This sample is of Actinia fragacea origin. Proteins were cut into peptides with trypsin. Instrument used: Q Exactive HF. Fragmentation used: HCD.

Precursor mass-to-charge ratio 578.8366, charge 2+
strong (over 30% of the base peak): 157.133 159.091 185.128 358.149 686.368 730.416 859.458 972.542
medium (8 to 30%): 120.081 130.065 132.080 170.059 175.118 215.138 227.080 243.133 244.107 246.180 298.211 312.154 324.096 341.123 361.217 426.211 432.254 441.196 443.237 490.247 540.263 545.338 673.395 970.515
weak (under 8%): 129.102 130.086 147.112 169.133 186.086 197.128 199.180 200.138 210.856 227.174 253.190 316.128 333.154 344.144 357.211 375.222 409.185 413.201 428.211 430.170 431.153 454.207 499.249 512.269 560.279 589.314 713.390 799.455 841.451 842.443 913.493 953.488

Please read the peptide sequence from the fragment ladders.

Since the precursor at m/z 578.8366 has charge 2+, its neutral mass is 1155.659 Da.

The y-ion series, read from the C-terminus, with a start of 19.018 (water plus a proton):
y1 175.118: +156.100 = R
y? 361.217: +186.099 = a gap that may be W, or S + V (this step gives no order)
y? 432.254: +71.037 = A
y? 545.338: +113.084 = L/I
y? 673.395: +128.057 = Q
y? 730.416: +57.021 = G
y? 859.458: +129.042 = E
y? 972.542: +113.084 = L/I
Beyond the last y ion, up to the whole peptide (MH+): 184.12 = a gap that may be A + L/I (this step gives no order)

Here is the b series, read from the N-terminus and starting from a proton (1.007):
b2 185.128: +184.121 = a gap that may be A + L/I (this step gives no order)
b3 298.211: +113.083 = L/I

Sequence with mass gaps: <gap 184.121>LEGQLA<gap 186.099>R. Each L may be isoleucine.

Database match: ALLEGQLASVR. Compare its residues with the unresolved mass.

184.121 = AL (calculated 184.121)
186.099 = SV (calculated 186.100)
Calculated mass 1155.661 Da; observed 1155.659 Da.

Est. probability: 0.99
Ion assignments: 730.416 = y7; 859.458 = y8; 185.128 = b2; 157.133 = a2; 972.542 = y9; 545.338 = y5; 432.254 = y4; 215.138 = internal-LE-CO; 298.211 = b3; 243.133 = internal-LE; 361.217 = y3; 673.395 = y6; 175.118 = y1; 841.451 = y8-H2O; 186.086 = internal-GQ; 713.390 = y7-NH3; 199.180 = internal-LL-CO; 428.211 = internal-LEGQ; 227.174 = internal-LL